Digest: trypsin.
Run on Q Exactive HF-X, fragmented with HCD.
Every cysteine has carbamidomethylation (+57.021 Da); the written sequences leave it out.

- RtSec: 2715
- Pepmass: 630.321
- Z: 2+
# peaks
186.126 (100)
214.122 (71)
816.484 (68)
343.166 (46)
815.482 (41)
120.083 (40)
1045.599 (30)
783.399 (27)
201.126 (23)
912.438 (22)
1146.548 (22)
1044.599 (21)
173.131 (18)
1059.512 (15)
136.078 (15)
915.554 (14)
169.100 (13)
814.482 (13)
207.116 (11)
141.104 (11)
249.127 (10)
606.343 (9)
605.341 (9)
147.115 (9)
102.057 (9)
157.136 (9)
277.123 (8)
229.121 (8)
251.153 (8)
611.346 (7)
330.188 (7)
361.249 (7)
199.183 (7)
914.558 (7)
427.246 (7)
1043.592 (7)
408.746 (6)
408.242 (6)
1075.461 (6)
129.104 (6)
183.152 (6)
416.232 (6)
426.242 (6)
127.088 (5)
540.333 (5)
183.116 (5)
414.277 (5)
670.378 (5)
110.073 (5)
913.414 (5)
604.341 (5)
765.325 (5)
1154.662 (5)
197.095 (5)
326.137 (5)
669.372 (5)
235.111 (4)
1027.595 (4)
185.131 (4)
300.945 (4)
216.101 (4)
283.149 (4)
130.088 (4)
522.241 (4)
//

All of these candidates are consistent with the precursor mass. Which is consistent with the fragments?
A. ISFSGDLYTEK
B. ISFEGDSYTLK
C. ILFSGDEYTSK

B
Matched b and y ions by option: 5 for A, 8 for B and 2 for C.

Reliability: 99%
Ions assigned: 102.057 [imm E], 120.083 [imm F], 129.104 [y1-18], 130.088 [y1-17], 136.078 [imm Y], 147.115 [y1], 173.131 [a2], 183.116 [b2-18], 201.126 [b2], 330.188 [b3-18], 361.249 [y3], 611.346 [y5], 783.399 [y7], 912.438 [y8], 1059.512 [y9], 1146.548 [y10]